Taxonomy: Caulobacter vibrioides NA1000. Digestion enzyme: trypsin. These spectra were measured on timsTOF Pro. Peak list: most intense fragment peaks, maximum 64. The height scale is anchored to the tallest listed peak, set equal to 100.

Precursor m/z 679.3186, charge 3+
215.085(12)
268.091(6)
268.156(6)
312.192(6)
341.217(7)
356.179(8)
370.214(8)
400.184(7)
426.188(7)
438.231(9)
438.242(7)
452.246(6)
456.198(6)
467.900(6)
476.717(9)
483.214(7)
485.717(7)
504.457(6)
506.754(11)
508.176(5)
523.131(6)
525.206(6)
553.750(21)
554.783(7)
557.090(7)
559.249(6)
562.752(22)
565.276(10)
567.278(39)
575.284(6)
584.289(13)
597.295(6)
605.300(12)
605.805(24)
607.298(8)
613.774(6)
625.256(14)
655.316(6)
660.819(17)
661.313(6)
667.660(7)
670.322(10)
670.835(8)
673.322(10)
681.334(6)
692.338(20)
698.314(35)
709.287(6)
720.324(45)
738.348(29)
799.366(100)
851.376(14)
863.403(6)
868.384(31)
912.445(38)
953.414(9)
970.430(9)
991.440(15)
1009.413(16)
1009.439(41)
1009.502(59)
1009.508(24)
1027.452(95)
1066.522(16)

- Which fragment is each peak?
  312.192 = internal PIT, 400.184 = y7^2, 426.188 = b8-18^2, 438.231 = y4, 476.717 = b9-18^2, 485.717 = b9^2, 508.176 = b5-18, 553.750 = b11-18^2, 562.752 = b11^2, 567.278 = y5, 575.284 = y11-18^2, 584.289 = y11^2, 607.298 = y17^3, 625.256 = b6, 660.819 = b13-18^2, 673.322 = parent-18^3, 698.314 = y6, 720.324 = b7-18, 738.348 = b7, 799.366 = y7, 851.376 = b8-18, 912.445 = y8, 970.430 = b9, 1009.439 = b10-18, 1009.502 = y9, 1027.452 = b10, 1066.522 = y10

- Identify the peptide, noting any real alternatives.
  ESDGHVIMTGPITMEYAGK
Confidence: 99%